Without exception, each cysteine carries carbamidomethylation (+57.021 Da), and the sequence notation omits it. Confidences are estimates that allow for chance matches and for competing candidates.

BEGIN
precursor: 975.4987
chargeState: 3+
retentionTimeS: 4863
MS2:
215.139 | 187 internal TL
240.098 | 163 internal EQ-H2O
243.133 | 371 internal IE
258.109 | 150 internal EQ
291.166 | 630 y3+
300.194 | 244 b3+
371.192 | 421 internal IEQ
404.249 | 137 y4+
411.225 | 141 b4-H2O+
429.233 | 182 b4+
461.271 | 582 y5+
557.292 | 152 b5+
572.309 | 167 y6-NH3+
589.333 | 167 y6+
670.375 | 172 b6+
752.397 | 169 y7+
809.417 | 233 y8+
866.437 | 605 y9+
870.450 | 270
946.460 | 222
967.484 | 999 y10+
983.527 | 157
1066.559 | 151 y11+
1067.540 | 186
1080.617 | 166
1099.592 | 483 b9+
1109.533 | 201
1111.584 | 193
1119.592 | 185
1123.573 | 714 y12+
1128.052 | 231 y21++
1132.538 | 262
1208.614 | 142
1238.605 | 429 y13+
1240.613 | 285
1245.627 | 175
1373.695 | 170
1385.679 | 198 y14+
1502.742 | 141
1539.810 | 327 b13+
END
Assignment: SVIEQLWSRPTLEFN(deam)GVTGGYQGIGSK, 99%
Molecular formula: C131H202N34O42
Order not shown by the fragments: S1-I3, W7-R9, P10-E13, G25-K27

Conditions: Sample: Hyphomicrobium sp. MC8b. Differential label-free shotgun proteomics of the unsequenced dichloromethane-degrading bacterium Hyphomicrobium sp. MC8b grown with dichloromethane or methanol as sole carbon source (five biological replicates each in the study), searched against a pan-proteome database of 13 Hyphomicrobium genomes. The aim was to identify proteins needed for dichloromethane degradation, notably the DcmA dehalogenase. Sample details: strain: MC8b; material: cells; medium: mineral minimal medium; time: exponential phase; genome: PRJEB40967. Digest: trypsin. The instrument in this experiment was Q Exactive HF.